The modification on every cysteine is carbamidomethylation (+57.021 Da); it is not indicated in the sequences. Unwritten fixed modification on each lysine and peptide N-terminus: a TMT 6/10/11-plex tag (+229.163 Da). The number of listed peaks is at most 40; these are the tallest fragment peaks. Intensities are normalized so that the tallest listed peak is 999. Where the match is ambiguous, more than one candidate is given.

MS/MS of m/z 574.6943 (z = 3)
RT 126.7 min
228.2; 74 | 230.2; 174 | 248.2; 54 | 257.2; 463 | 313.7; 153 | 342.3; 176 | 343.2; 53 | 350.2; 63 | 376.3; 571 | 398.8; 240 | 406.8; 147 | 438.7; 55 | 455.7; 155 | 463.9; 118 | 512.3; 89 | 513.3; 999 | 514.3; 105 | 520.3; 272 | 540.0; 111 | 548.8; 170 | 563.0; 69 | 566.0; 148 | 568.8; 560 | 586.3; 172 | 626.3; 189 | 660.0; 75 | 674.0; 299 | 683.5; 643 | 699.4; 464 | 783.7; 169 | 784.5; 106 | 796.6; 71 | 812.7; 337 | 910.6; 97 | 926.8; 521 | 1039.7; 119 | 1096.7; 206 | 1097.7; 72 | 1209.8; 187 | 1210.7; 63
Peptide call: LENLLNLGLHK
Conf.: 0.99
Chemical formula: C73[13C]8H138N18[15N]2O20 | Theoretical neutral mass: 1721.0605 Da | Precursor error: +0.3 ppm | Explained intensity: 77% | Bonds covered: 8 of 10 | Taxon: Paratrimastix pyriformis | Measured neutral mass: 1721.061 Da | Order not shown by the fragments: L1-N3
Matched peaks: 376.3 y1+, 513.3 y2+, 257.2 y2++, 313.7 y3++, 683.5 y4+, 796.6 y5+, 398.8 y5++, 910.6 y6+, 455.7 y6++, 512.3 y7++, 586.3 b3+, 699.4 b4+, 350.2 b4++, 812.7 b5+, 406.8 b5++, 463.9 b6++, 1039.7 b7+, 520.3 b7++, 1096.7 b8+, 548.8 b8++, 1209.8 b9+, 674.0 b10++, 540.0 b8-H2O++, 342.3 y4++ or y7+++, 626.3 y9++ or y3+, 514.3 y2+ iso1, 1097.7 b8+ iso1, 1210.7 b9+ iso1

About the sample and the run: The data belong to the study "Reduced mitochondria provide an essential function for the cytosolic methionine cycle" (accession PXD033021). Sample source (organism): Paratrimastix pyriformis. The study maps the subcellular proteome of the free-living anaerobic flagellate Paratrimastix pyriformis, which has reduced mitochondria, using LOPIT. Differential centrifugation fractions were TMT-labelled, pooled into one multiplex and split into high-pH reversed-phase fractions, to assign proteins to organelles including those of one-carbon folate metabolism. Sample details: material: cells; tmt channels: differential centrifugation subcellular fractions (LOPIT). Cleaved with trypsin. Spectra from Orbitrap Fusion, fragmentation method CID. Fragments were measured at unit resolution, so match them within 0.5 m/z.